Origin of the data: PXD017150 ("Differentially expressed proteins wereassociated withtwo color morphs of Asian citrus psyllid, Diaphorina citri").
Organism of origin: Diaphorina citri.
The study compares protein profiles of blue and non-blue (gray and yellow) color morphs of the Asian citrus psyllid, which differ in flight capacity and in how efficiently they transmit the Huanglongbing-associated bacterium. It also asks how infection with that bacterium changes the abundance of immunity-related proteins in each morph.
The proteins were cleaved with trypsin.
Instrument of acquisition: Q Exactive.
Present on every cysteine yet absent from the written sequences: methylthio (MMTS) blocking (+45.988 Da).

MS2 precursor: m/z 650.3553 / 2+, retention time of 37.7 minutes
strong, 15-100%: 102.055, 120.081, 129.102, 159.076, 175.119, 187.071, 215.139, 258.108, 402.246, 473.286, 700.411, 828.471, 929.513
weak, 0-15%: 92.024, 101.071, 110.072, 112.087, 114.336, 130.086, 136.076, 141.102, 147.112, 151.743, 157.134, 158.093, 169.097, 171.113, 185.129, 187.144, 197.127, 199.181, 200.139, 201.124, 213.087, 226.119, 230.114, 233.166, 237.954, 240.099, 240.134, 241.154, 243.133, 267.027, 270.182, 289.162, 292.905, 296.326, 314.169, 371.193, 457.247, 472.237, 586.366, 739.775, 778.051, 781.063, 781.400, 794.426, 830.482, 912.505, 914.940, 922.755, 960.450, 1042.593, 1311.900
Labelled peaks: 175.119: y1, 289.162: y2, 402.246: y3, 473.286: y4, 586.366: y5, 700.411: y6, 828.471: y7, 929.513: y8, 1042.593: y9, 187.071: b2, 258.108: b3, 371.193: b4, 472.237: b5, 158.093: y1-NH3, 240.099: b3-H2O, 159.076: a2, 230.114: a3, 157.134: internal AL-CO, 185.129: internal AL, 187.144: internal LT-CO, 197.127: internal LT-H2O, 215.139: internal LT, 101.071: immonium Q, 112.087: immonium R-NH3
Best match: DAALTQNLALNR (0.99)
Modifications: none | Error: +1.4 ppm | Matched intensity: 65% | Order not shown by the fragments: D1-A2